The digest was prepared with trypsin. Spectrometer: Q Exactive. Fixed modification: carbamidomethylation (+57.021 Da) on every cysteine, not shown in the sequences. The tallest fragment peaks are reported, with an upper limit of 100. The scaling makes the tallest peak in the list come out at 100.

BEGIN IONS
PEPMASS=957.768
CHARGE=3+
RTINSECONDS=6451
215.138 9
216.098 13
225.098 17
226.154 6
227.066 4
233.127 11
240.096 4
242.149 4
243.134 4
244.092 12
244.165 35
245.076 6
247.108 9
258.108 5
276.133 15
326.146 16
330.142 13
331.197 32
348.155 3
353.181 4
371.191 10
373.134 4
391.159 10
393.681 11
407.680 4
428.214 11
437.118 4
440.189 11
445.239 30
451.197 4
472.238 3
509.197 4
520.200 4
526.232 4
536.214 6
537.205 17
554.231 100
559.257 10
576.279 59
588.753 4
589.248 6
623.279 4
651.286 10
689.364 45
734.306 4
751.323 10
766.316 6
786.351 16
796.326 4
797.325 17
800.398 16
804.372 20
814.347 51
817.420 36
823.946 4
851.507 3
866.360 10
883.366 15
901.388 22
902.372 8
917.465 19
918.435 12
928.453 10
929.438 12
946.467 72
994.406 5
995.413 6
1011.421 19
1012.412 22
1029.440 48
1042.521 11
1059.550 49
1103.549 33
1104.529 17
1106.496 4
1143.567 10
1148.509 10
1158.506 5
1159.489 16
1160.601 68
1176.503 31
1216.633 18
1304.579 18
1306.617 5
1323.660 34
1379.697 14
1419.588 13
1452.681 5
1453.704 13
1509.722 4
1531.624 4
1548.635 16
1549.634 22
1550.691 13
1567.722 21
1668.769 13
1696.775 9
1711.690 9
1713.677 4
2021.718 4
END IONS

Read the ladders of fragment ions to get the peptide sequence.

The 3+ precursor at m/z 957.768 corresponds to a neutral mass of 2870.282 Da.

The y series is read from the C-terminus and starts from water plus a proton (19.018):
y2 244.165: +225.147 = possibly K + P
y3 331.197: +87.032 = S
y4 445.239: +114.042 = N
y5 576.279: +131.040 = M
y6 689.364: +113.085 = L/I
y7 817.420: +128.056 = Q
y8 946.467: +129.047 = E
y9 1059.550: +113.083 = L/I
y10 1160.601: +101.051 = T
y11 1323.660: +163.059 = Y
y13 1567.722: +244.062 = possibly D + E
The whole peptide (MH+) lies 1303.57 above the last y ion, matching a gap, not read here

b series, read from the N-terminus, beginning at a proton (1.007):
b2 225.098: +224.091 = possibly H + S
b3 326.146: +101.048 = T
b4 440.189: +114.043 = N
b5 554.231: +114.042 = N
b6 651.286: +97.055 = P
b7 814.347: +163.061 = Y
b8 901.388: +87.041 = S
b9 1029.440: +128.052 = Q
b10 1176.503: +147.063 = F
b11 1304.579: +128.076 = Q
b12 1419.588: +115.009 = D
b13 1548.635: +129.047 = E
b14 1711.690: +163.055 = Y

Together the steps give [224.091]TNNPYSQFQDEYTLEQLMNS[225.147], with each open stretch written as its mass. L = Leu or Ile.

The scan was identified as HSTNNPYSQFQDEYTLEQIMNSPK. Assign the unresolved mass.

HS accounts for the 224.091 gap (calc. 224.091).
PK accounts for the 225.147 gap (calc. 225.148).
The peptide's calculated mass is 2870.282 Da.

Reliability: 99%
Peak assignments: 215.138 -> internal-TL | 216.098 -> internal-TN | 225.098 -> b2 | 226.154 -> y2-H2O | 227.066 -> internal-DE-H2O | 240.096 -> internal-EQ-H2O | 242.149 -> internal-QI | 243.134 -> internal-LE | 244.092 -> internal-QD | 244.165 -> y2 | 245.076 -> internal-DE | 258.108 -> internal-EQ | 276.133 -> internal-QF | 326.146 -> b3 | 330.142 -> internal-TNN | 331.197 -> y3 | 348.155 -> internal-PYS | 353.181 -> internal-LEQ-H2O | 371.191 -> internal-LEQ | 373.134 -> internal-QDE | 391.159 -> internal-FQD | 407.680 -> b7^2 | 428.214 -> y4-NH3 | 440.189 -> b4 | 445.239 -> y4 | 451.197 -> b8^2 | 472.238 -> internal-TLEQ | 520.200 -> internal-FQDE | 526.232 -> internal-YSQF | 536.214 -> b5-H2O | 537.205 -> b5-NH3 | 554.231 -> b5 | 559.257 -> y5-NH3 | 576.279 -> y5 | 588.753 -> b10^2 | 623.279 -> internal-PYSQF | 651.286 -> b6 | 689.364 -> y6 | 766.316 -> b13-NH3^2 | 786.351 -> a7 | 796.326 -> b7-H2O | 797.325 -> b7-NH3 | 800.398 -> y7-NH3 | 814.347 -> b7 | 817.420 -> y7 | 883.366 -> b8-H2O | 901.388 -> b8 | 928.453 -> y8-H2O | 929.438 -> y8-NH3 | 946.467 -> y8 | 1011.421 -> b9-H2O | 1012.412 -> b9-NH3 | 1029.440 -> b9 | 1042.521 -> y9-NH3 | 1059.550 -> y9 | 1143.567 -> y10-NH3 | 1148.509 -> b19^2 | 1158.506 -> b10-H2O | 1159.489 -> b10-NH3 | 1160.601 -> y10 | 1176.503 -> b10 | 1304.579 -> b11 | 1306.617 -> y11-NH3 | 1323.660 -> y11 | 1419.588 -> b12 | 1452.681 -> y12 | 1531.624 -> b13-NH3 | 1548.635 -> b13 | 1549.634 -> b13 isotope | 1550.691 -> y13-NH3 | 1567.722 -> y13 | 1711.690 -> b14